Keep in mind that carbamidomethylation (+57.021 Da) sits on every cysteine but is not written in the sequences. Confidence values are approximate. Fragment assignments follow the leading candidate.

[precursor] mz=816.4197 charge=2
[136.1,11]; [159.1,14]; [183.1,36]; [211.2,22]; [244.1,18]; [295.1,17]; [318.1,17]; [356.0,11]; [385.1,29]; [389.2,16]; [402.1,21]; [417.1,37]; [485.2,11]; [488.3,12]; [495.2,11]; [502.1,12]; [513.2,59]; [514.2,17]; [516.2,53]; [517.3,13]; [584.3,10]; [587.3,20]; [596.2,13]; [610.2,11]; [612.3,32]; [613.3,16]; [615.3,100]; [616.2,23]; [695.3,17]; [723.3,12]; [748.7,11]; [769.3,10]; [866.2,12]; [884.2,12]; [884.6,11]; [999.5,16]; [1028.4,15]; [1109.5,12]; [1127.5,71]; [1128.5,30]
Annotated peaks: 295.1: y_2 +IY; 417.1: b_4; 516.2: b_5 +V; 615.3: b_6 +V; 769.3: b_8 +PG; 884.6: b_9 +D; 999.5: b_10 +D; 1127.5: b_11 +Q; 1109.5: b_11-H2O; 389.2: a_4; 488.3: a_5; 587.3: a_6; 136.1: immonium Y; 517.3: b_5 iso1; 616.2: b_6 iso1; 1128.5: b_11 iso1
Proposed peptide: VPGYVVPGDDQPIIY (confident)
Chemical formula: C77H114N16O23 | Theoretical neutral mass: 1630.8243 Da | Backbone bonds with an ion: 8 of 14 | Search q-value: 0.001 | Protein: Phycobilisome linker polypeptide (Tery_3909, Q10XT2) | Taxon: Trichodesmium erythraeum | Termini: one end was not made by the enzyme | Order not fixed by the main ion series: V1-Y4, P7-G8, P12-I13, I14-Y15

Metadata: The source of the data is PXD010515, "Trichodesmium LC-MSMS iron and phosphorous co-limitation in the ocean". The sample was sourced from Trichodesmium erythraeum IMS101. For digestion, trypsin was used. The mass spectrometer was Orbitrap Fusion. The fragment scans are low resolution (about ±0.5 m/z).